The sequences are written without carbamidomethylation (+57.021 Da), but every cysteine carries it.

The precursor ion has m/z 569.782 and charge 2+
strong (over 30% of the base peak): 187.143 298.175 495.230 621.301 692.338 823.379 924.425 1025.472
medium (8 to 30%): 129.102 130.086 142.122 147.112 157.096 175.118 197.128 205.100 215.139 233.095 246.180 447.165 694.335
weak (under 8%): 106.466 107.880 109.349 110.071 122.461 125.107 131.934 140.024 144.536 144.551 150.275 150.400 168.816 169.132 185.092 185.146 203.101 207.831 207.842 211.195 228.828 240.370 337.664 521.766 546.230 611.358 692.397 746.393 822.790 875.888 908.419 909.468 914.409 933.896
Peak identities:
ion	m/z
y7+	692.338
y9+	924.425
a2+	187.143
y6+	621.301
y8+	823.379
y10+	1025.472
b3-H2O+	298.175
b2+	215.139
b2-H2O+	197.128
y1+	147.112
int TM-CO	205.100
y1-H2O+	129.102
y1-NH3+	130.086
int TM	233.095
y2+	246.180
int TT-H2O	185.092
int TT	203.101
y7-H2O++	337.664
Call: ITTMAGCSAVK
Estimated probability: 99%
PTMs: only the fixed ones
Monoisotopic mass: 1137.5522 Da
Cleavages seen: 7 of 10
From protein: Iron-sulfur cluster carrier protein (Fjoh_1327, A5FKB6)
Order not shown by the fragments: G6-A9

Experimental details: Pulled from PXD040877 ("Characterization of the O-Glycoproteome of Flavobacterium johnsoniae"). Species of origin: Flavobacterium johnsoniae UW101. The sample: strain: UW101; extract: SDS-PAGE gel bands, trypsin digest. Peptides were generated by digestion with trypsin. Mass spectrometer: Orbitrap Fusion Lumos.